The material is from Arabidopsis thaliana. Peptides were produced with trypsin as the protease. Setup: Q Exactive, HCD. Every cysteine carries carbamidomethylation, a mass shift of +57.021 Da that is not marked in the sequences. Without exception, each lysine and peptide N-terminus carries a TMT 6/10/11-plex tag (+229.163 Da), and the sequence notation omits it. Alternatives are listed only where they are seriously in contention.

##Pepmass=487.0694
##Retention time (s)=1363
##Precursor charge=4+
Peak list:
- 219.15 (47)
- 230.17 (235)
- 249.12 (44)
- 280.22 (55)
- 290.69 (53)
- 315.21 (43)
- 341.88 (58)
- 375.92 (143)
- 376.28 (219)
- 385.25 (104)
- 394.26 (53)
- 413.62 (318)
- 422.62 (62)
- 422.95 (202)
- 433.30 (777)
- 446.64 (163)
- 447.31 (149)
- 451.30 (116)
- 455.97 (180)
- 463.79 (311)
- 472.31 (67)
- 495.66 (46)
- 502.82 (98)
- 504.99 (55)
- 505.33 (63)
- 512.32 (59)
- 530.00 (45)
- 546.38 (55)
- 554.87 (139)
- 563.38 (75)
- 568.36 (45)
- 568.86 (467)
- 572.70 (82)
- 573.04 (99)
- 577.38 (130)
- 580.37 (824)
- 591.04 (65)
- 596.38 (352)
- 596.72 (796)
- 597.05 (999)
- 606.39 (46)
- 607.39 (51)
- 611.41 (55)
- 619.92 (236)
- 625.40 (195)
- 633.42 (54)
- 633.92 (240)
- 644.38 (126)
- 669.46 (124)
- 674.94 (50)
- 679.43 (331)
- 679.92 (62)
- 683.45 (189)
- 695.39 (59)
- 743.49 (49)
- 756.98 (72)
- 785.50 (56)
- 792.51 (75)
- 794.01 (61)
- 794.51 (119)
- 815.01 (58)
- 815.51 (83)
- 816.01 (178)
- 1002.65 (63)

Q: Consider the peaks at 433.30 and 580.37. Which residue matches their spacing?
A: Observed difference: 147.07. Matching residue: phenylalanine (F). Residue mass: 147.07.

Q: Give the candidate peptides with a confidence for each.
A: KAERPLIVFGK [near certain]

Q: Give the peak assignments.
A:
y3: 580.37
y2: 433.30
b6-NH3²⁺: 568.86
y4: 679.43
b4-NH3²⁺: 463.79
b7²⁺: 633.92
whole tag: 230.17
y1: 376.28
b7³⁺: 422.95
b7-NH3²⁺: 625.40
b8²⁺: 683.45
b8³⁺: 455.97
b6²⁺: 577.38
b6³⁺: 385.25
y5: 792.51
b9²⁺: 756.98
b4²⁺: 472.31
y7: 1002.65
b9³⁺+i: 505.33
y10²⁺: 679.92
b5-NH3²⁺: 512.32
b10²⁺: 785.50
b9³⁺: 504.99
b3²⁺: 394.26
y3²⁺: 290.69
b8-NH3²⁺: 674.94
b4³⁺: 315.21

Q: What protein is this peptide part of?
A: 2-hydroxyacyl-CoA lyase (HACL, Q9LF46), residues 215 to 225; the same sequence is also encoded elsewhere (other genes: 2).

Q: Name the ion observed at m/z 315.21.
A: Peak at m/z 315.21, assigned b4³⁺: the first 4 residues (KAER), charge 3+.

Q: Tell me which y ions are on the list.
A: y1, y2, y3, y4, y5, y7 and y10.